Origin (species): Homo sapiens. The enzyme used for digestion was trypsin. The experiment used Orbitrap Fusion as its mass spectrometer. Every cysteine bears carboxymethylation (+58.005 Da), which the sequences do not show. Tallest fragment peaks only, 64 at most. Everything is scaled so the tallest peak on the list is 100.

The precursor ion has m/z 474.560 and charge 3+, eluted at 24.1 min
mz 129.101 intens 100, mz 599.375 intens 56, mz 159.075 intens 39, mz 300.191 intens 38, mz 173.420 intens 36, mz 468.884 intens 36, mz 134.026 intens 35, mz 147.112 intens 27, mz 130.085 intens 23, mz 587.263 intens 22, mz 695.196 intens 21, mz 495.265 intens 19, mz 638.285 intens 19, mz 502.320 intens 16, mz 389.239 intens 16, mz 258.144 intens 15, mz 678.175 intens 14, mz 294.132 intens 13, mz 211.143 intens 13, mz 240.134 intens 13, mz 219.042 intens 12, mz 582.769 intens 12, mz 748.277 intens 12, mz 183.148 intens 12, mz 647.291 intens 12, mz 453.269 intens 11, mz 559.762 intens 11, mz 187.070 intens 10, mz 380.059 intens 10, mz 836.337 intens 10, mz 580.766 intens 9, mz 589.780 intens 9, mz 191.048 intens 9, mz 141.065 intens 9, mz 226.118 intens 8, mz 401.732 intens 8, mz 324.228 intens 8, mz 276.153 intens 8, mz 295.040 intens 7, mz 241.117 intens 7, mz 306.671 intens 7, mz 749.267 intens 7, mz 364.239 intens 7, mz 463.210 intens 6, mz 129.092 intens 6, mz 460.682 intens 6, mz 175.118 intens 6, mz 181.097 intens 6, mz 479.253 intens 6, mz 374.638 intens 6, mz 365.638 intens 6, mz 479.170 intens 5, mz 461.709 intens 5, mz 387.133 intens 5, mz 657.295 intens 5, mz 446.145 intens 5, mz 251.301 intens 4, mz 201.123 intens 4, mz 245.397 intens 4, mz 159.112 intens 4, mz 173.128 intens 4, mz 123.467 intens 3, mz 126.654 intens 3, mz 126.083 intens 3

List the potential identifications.
KECCDKPLLEK
How sure: confident, 99%
Other candidates: none close

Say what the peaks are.
147.112: y1 | 276.153: y2 | 389.239: y3 | 502.320: y4 | 599.375: y5 | 300.191: y5²⁺ | 364.239: y6²⁺ | 582.769: y9²⁺ | 647.291: y10²⁺ | 258.144: b2 | 695.196: b5 | 460.682: b7²⁺ | 638.285: b10²⁺ | 129.101: y1-H2O | 130.085: y1-NH3 | 240.134: b2-H2O | 241.117: b2-NH3 | 678.175: b5-NH3 | 468.884: precursor-NH3³⁺ | 324.228: int(PLL) | 453.269: int(PLLE)